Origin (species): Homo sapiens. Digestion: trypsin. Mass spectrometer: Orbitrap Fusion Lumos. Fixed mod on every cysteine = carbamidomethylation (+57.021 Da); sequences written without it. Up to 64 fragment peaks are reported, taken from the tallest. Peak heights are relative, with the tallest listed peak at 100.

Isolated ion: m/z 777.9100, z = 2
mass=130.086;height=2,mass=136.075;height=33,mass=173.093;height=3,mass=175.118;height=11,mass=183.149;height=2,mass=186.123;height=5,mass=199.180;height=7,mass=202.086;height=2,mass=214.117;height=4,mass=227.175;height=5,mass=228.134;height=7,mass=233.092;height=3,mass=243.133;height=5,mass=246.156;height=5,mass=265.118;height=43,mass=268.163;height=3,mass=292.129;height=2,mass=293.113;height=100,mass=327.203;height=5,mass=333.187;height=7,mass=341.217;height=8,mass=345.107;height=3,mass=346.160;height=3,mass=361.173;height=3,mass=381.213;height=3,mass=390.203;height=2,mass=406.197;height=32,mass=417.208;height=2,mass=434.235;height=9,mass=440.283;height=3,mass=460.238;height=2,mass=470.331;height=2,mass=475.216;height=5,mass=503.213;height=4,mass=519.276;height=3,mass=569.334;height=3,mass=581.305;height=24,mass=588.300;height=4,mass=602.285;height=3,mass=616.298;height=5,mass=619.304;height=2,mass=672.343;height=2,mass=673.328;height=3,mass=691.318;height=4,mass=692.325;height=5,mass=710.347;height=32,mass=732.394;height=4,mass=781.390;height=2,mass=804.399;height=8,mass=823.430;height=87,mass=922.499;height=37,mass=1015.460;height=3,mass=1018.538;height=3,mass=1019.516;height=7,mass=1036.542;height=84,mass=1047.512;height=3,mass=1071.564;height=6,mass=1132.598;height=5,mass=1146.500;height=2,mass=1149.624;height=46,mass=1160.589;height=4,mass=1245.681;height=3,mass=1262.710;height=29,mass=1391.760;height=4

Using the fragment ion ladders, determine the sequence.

The precursor is at m/z 777.9100, its charge is 2+, and its neutral mass is 1553.805 Da.

y ladder as read from the C-terminus, with water plus a proton (19.018) as the base:
y1 175.118: +156.100 = R
y2 246.156: +71.038 = A
y3 333.187: +87.031 = S
y4 434.235: +101.048 = T
y5 581.305: +147.070 = F
y6 710.347: +129.042 = E
y7 823.430: +113.083 = L/I
y8 922.499: +99.069 = V
y9 1036.542: +114.043 = N
y10 1149.624: +113.082 = L/I
y11 1262.710: +113.086 = L/I
y12 1391.760: +129.050 = E
Delta mass, final y ion to intact peptide (MH+): 163.05 = Y

b series (read from the N-terminus; start 1.007, a proton):
b2 293.113: +292.106 = maybe E + Y; order not shown
b3 406.197: +113.084 = L/I
b4 519.276: +113.079 = L/I
b6 732.394: +213.118 = maybe G + R, or N + V; order not shown

Assigned peptide YELLNVLEFTSAR, theoretical mass 1553.809 Da. The mass differences alone cannot distinguish L from I.

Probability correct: 99%
Assignments:
m/z 136.075: Imm-Y
m/z 175.118: y1
m/z 186.123: int NV-CO
m/z 199.180: int LL-CO
m/z 214.117: int NV
m/z 227.175: int LL
m/z 228.134: int LN
m/z 243.133: int EL
m/z 246.156: y2
m/z 265.118: a2
m/z 293.113: b2
m/z 327.203: int LNV
m/z 333.187: y3
m/z 341.217: int LLN
m/z 390.203: int LEF
m/z 406.197: b3
m/z 417.208: y4-NH3
m/z 434.235: y4
m/z 440.283: int LLNV
m/z 519.276: b4
m/z 581.305: y5
m/z 616.298: b5-NH3
m/z 710.347: y6
m/z 732.394: b6
m/z 823.430: y7
m/z 922.499: y8
m/z 1018.538: y9-H2O
m/z 1019.516: y9-NH3
m/z 1036.542: y9
m/z 1132.598: y10-NH3
m/z 1149.624: y10
m/z 1245.681: y11-NH3
m/z 1262.710: y11
m/z 1391.760: y12